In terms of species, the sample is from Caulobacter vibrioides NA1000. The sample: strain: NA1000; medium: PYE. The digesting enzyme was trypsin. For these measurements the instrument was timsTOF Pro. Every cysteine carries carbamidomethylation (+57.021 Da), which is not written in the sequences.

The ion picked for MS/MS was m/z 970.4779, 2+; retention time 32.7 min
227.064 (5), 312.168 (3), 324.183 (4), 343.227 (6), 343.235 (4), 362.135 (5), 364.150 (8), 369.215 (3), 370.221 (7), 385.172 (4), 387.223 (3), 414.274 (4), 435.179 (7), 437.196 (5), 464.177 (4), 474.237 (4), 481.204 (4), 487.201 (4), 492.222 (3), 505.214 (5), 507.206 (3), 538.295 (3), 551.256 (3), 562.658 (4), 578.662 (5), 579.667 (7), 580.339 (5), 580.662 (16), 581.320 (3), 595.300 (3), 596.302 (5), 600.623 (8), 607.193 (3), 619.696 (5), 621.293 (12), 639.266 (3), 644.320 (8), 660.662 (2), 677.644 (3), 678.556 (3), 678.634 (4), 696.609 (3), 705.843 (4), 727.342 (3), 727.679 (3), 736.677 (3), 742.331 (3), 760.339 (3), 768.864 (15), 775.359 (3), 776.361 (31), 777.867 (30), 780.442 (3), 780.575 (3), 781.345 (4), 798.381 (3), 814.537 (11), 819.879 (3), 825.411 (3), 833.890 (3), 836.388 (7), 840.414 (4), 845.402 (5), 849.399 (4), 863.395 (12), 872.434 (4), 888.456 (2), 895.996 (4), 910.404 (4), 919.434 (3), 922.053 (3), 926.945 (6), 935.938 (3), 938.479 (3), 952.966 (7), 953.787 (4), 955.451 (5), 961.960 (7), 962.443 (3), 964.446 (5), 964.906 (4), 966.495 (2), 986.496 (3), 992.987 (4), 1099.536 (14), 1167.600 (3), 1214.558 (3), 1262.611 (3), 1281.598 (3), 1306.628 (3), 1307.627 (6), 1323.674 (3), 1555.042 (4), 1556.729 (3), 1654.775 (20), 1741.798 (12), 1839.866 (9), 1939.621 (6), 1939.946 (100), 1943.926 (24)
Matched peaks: 343.235 [y3 +PVK], 414.274 [y4 +A], 644.320 [y6 +DD], 775.359 [y7 +M], 888.456 [y8 +L], 1099.536 [y10 +NP], 1214.558 [y11 +D], 1654.775 [y15], 1741.798 [y16 +S], 387.223 [b4], 955.451 [b9], 768.864 [y14-17^2], 369.215 [b4-18], 961.960 [p-17^2], 1939.946 [p]
Top hit: VVSTPNQDNPLMDDAPVK (0.99)
Calculated mass: 1938.9357 Da
Precursor error: +2.9 ppm
Matched intensity: 31%
From protein: Superoxide dismutase (CCNA_01855, A0A0H3C8Y7)
Precursor neutral mass: 1938.941 Da
Order not fixed by the main ion series: P5-Q7, P16-K18